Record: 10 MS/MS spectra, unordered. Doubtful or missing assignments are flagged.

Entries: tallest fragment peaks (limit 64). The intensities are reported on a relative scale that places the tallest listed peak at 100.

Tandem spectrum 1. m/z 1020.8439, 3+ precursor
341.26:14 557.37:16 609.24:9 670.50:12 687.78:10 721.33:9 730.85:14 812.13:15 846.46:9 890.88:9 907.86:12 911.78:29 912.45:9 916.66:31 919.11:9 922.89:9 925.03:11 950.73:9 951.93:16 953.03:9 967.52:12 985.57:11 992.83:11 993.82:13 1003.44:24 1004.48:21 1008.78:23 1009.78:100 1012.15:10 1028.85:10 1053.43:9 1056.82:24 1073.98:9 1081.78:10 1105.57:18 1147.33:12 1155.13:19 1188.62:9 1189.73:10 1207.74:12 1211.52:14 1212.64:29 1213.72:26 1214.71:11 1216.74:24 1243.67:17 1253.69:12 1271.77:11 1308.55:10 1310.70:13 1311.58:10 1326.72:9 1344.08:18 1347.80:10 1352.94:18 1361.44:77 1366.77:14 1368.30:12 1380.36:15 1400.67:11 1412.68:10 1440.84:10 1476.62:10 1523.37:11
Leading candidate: QAQTIKPNEDTFFTNINEAEVIDTPPK, probability 90%
PTMs: none
Error: +0.4 ppm
Fragment matches: 341.26 [y3], 557.37 [y5], 1212.64 [y11], 925.03 [b16++], 1243.67 [b22-H2O++], 670.50 [y6 or b6], 1213.72 [y11 M+1]

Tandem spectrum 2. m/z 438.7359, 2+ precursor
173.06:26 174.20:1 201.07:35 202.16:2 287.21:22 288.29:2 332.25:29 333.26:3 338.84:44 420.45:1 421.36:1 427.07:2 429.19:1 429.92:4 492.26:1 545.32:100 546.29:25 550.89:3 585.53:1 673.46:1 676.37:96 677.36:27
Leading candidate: SLMPPFGK, probability 98%
PTMs: none
Error: -0.3 ppm
Fragment matches: 545.32 [y5], 676.37 [y6], 338.84 [y6++], 201.07 [b2], 332.25 [b3], 429.19 [b4], 173.06 [a2], 429.92 [precursor-H2O++], 546.29 [y5 M+1], 677.36 [y6 M+1]

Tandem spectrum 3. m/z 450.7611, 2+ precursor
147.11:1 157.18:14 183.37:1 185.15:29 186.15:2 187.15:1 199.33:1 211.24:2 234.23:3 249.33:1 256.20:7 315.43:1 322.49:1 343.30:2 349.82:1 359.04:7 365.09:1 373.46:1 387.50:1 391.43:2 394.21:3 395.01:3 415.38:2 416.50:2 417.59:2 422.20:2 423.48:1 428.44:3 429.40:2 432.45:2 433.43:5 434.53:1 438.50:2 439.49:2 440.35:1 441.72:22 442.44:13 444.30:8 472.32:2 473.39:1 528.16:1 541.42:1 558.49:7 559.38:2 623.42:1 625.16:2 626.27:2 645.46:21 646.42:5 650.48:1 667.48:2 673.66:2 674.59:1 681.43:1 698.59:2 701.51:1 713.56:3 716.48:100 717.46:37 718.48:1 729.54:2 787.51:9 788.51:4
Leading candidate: LAASNPLSK, probability 99%
PTMs: none
Error: +0.0 ppm
Fragment matches: 234.23 [y2], 444.30 [y4], 558.49 [y5], 645.46 [y6], 716.48 [y7], 787.51 [y8], 394.21 [y8++], 185.15 [b2], 256.20 [b3], 343.30 [b4], 667.48 [b7], 698.59 [y7-H2O], 157.18 [a2], 441.72 [precursor-H2O++], 559.38 [y5 M+1], 646.42 [y6 M+1], 717.46 [y7 M+1], 788.51 [y8 M+1]

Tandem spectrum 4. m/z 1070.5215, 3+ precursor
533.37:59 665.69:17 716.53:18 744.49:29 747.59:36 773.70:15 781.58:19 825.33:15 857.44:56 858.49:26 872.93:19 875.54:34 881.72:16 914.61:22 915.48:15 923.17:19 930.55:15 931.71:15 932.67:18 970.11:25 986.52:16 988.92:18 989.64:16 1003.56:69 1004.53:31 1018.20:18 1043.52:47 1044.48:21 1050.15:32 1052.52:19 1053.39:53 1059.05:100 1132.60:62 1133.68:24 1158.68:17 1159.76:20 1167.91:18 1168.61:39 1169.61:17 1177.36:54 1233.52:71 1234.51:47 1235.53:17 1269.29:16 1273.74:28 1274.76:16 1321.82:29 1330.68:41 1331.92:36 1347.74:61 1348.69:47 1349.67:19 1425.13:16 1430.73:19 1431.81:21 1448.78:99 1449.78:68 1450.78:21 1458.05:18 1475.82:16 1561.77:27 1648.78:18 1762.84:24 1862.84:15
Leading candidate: ISNDKDALGENDNDFLTNTEQQTITATLK, probability 99%
PTMs: none
Error: +1.7 ppm
Fragment matches: 533.37 [y5], 747.59 [y7], 875.54 [y8], 1003.56 [y9], 1132.60 [y10], 1347.74 [y12], 1448.78 [y13], 1561.77 [y14], 781.58 [y14++], 1177.36 [y21++], 1233.52 [y22++], 1269.29 [y23++], 744.49 [b7], 857.44 [b8], 914.61 [b9], 1043.52 [b10], 1648.78 [b15], 825.33 [b15++], 881.72 [b16++], 1862.84 [b17], 988.92 [b18++], 1425.13 [b26++], 1475.82 [b27++], 986.52 [y9-NH3], 1430.73 [y13-H2O], 1431.81 [y13-NH3], 1018.20 [y18-H2O++], 923.17 [b17-H2O++], 1273.74 [b23-H2O++], 915.48 [b9 M+1], 1004.53 [y9 M+1], 1044.48 [b10 M+1], 1133.68 [y10 M+1], 1348.69 [y12 M+1], 1449.78 [y13 M+1]

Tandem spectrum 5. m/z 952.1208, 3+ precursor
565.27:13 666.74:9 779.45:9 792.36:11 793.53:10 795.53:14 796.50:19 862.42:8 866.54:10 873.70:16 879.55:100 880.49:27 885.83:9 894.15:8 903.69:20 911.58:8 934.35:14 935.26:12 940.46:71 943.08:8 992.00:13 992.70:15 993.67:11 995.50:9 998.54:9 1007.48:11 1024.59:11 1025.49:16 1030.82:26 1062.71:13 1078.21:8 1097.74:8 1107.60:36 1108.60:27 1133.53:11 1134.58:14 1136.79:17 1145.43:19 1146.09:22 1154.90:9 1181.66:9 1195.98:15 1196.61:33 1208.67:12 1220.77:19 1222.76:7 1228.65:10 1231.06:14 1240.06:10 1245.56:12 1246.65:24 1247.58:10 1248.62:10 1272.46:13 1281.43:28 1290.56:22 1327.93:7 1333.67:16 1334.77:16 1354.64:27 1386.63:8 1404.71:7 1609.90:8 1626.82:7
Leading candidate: SIM(+15.99)QASEVEAALSAELNEVATETSTKE, probability 99%
PTMs: oxidation on M3
Error: -1.1 ppm
Fragment matches: 565.27 [y5], 795.53 [y7], 866.54 [y8], 1208.67 [y11], 1154.90 [y22++], 1327.93 [y25++], 862.42 [b8], 1062.71 [b10], 1133.53 [b11], 1246.65 [b12], 1333.67 [b13], 1404.71 [b14], 1030.82 [b20++], 1195.98 [b23++], 1240.06 [b24++], 1290.56 [b25++], 1354.64 [b26++], 1228.65 [b12-H2O], 1136.79 [b22-H2O++], 1247.58 [b12 M+1], 1334.77 [b13 M+1]

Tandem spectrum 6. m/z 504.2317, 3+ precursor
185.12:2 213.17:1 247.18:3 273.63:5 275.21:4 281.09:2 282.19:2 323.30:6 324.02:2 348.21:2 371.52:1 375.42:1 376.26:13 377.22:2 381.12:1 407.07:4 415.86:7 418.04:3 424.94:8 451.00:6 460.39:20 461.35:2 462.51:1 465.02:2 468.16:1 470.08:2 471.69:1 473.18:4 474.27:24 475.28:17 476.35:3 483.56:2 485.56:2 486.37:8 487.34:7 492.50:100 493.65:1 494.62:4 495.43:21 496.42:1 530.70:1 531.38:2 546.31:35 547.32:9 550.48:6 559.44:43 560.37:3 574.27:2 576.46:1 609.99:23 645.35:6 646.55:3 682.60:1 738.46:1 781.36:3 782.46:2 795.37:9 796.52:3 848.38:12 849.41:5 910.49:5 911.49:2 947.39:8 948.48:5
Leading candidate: EYTGHYDVADNVK, probability 99%
PTMs: none
Error: -0.2 ppm
Fragment matches: 546.31 [y5], 273.63 [y5++], 645.35 [y6], 323.30 [y6++], 559.44 [y10++], 609.99 [y11++], 451.00 [b4], 848.38 [b7-H2O], 947.39 [b8-H2O], 474.27 [b8-H2O++], 376.26 [b6++ or b3-H2O], 547.32 [y5 M+1], 646.55 [y6 M+1], 849.41 [b7-H2O M+1], 948.48 [b8-H2O M+1]

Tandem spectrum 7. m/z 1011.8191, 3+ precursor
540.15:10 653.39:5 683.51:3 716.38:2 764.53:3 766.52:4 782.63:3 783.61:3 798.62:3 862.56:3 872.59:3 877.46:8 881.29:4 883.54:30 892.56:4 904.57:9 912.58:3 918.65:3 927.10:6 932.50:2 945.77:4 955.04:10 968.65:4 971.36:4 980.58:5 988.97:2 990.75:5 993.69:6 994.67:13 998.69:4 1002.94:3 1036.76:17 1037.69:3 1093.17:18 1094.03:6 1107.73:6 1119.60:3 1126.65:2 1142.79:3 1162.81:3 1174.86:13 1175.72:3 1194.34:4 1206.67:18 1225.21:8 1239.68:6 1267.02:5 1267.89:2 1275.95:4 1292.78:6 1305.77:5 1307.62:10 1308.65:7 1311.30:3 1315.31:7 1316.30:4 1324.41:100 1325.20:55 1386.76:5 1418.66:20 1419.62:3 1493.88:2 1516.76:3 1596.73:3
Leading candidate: VVGMPTTYIYTPDGTLINHYM(+15.99)GEVSMK, probability 50%; alternatively VVGMPTTYIYTPDGTLINHYMGEVSM(+15.99)K, probability 35%
Same sequence; the site is what is uncertain.
Fragment matches (top candidate): 798.62 [y14++], 904.57 [y16++], 955.04 [y17++], 1036.76 [y18++], 1093.17 [y19++], 1174.86 [y20++], 1225.21 [y21++], 883.54 [y23+++], 1596.73 [b15], 1307.62 [y11-NH3], 877.46 [y23-H2O+++ or y23-NH3+++], 1324.41 [y23++ or y11], 1308.65 [y11-NH3 M+1]

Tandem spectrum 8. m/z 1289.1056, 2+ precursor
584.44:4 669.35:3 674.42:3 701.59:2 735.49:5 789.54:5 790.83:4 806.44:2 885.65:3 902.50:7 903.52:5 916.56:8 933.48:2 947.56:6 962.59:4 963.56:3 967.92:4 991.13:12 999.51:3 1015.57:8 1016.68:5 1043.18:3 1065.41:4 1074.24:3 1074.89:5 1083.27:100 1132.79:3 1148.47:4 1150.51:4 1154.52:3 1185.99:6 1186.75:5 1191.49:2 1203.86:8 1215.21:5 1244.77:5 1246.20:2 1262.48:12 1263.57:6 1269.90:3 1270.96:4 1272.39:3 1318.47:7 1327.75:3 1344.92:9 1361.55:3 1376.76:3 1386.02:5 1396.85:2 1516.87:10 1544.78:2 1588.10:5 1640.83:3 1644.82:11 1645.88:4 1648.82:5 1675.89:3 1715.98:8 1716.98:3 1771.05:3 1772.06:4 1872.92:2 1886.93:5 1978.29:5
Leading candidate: GNGGTDVFNAGAGDDTIIINDDNLAK, probability 90%
PTMs: none
Error: -0.9 ppm
Fragment matches: 789.54 [y7], 902.50 [y8], 1015.57 [y9], 1344.92 [y12], 1516.87 [y14], 1644.82 [y16], 1715.98 [y17], 1203.86 [y24++], 933.48 [b10], 1675.89 [b18], 885.65 [y8-NH3], 1327.75 [y12-NH3], 584.44 [b7-NH3], 916.56 [b10-NH3], 1544.78 [b17-H2O], 1771.05 [b19-H2O], 1772.06 [b19-NH3], 962.59 [a11], 1016.68 [y9 M+1], 1645.88 [y16 M+1], 1716.98 [y17 M+1]

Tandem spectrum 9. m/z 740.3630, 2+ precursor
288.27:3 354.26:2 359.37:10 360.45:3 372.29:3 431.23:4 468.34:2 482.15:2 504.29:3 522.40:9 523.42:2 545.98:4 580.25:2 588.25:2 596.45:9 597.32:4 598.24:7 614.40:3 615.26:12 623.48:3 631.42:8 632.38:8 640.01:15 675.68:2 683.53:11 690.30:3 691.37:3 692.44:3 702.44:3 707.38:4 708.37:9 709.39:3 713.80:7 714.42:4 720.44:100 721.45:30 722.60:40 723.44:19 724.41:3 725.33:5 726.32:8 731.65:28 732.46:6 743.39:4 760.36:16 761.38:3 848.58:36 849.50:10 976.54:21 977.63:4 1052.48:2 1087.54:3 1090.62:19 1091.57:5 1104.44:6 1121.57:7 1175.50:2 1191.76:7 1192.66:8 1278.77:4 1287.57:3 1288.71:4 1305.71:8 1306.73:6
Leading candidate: NSSTNQQPTYALR, probability 99%
PTMs: none
Error: +0.1 ppm
Fragment matches: 288.27 [y2], 359.37 [y3], 522.40 [y4], 623.48 [y5], 720.44 [y6], 848.58 [y7], 976.54 [y8], 1090.62 [y9], 545.98 [y9++], 1191.76 [y10], 596.45 [y10++], 1278.77 [y11], 640.01 [y11++], 683.53 [y12++], 504.29 [b5], 632.38 [b6], 760.36 [b7], 1121.57 [b10], 1192.66 [b11], 1305.71 [b12], 702.44 [y6-H2O], 372.29 [b4-H2O], 614.40 [b6-H2O], 615.26 [b6-NH3], 743.39 [b7-NH3], 1175.50 [b11-NH3], 1288.71 [b12-NH3], 731.65 [precursor-H2O++], 360.45 [y3 M+1], 523.42 [y4 M+1], 721.45 [y6 M+1], 761.38 [b7 M+1], 849.50 [y7 M+1], 977.63 [y8 M+1], 1091.57 [y9 M+1], 1306.73 [b12 M+1]

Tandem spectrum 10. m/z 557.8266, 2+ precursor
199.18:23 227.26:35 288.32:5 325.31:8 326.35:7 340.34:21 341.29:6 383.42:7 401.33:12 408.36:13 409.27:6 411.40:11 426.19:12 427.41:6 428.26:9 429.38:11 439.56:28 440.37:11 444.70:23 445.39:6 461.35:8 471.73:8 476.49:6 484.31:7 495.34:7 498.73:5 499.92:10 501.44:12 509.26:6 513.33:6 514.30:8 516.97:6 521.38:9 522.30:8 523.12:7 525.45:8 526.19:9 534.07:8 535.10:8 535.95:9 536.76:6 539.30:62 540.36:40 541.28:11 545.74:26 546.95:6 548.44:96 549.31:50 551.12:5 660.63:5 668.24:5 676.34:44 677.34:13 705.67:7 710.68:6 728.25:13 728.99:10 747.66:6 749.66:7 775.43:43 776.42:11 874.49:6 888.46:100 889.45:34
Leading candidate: IILVQSNEAK, probability 99%
PTMs: none
Error: -0.7 ppm
Fragment matches: 461.35 [y4], 548.44 [y5], 676.34 [y6], 775.43 [y7], 888.46 [y8], 501.44 [y9++], 227.26 [b2], 340.34 [b3], 439.56 [b4], 199.18 [a2], 411.40 [a4], 440.37 [b4 M+1], 677.34 [y6 M+1], 776.42 [y7 M+1], 889.45 [y8 M+1]

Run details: Species in the dataset: Bathymodiolus thermophilus and Bathymodiolus azoricus. The sample: material: gill tissue. The digest was prepared with trypsin. Fragment masses are of low resolution, good to about 0.5 m/z.